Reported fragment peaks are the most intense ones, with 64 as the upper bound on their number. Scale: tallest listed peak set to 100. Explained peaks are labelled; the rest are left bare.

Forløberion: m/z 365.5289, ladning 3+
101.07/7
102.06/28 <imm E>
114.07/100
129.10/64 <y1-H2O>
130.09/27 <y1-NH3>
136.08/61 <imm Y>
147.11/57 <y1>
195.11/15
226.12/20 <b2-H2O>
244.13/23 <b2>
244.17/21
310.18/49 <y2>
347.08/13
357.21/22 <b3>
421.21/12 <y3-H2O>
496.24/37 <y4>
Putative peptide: KDLEIGEYK
Confidence: 99%
Modified residues: none; Formula: C49H79N11O17; Mass error: -0.6 ppm; Share of listed intensity explained: 72%; Cleavages seen: 5 of 8; Source protein: Cadherin-1 (Cdh1, Q9R0T4); Organism: Rattus norvegicus; Measured neutral mass: 1093.565 Da

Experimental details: The sample derives from Rattus norvegicus. The sample: method: nanoLC-MS/MS, data-dependent acquisition, label-free. Enzyme: trypsin.